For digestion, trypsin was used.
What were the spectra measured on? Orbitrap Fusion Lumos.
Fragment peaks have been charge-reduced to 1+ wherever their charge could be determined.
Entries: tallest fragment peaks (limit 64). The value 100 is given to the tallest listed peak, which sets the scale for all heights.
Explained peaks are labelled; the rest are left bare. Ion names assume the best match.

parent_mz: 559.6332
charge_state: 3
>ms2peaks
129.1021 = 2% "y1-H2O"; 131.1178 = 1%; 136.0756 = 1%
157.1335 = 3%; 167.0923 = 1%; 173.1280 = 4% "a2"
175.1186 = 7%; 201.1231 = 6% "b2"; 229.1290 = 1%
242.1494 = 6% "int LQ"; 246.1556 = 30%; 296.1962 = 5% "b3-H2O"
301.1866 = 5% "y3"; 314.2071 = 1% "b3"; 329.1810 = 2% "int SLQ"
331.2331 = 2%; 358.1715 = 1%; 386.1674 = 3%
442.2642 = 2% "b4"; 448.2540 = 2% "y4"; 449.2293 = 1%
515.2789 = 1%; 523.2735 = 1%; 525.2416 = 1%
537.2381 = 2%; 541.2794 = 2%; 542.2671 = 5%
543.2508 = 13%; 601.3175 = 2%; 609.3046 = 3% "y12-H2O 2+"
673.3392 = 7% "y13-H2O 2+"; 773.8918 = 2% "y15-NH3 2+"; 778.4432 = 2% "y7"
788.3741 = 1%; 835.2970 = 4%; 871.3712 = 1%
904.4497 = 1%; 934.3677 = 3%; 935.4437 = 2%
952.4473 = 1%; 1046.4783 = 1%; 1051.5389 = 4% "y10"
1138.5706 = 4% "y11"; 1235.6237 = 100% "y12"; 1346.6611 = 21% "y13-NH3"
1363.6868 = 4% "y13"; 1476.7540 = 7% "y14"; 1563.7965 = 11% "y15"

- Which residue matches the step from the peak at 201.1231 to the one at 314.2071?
  The gap amounts to 113.0840; the matching residue is leucine or isoleucine (L/I) at residue mass 113.0841.

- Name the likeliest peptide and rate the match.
  LSLQPSSGETTKFPGK (prob. 0.99)

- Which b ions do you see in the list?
  b2, b3 and b4.

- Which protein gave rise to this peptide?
  Pro-interleukin-16 (Il16, O54824), residues 856 to 871.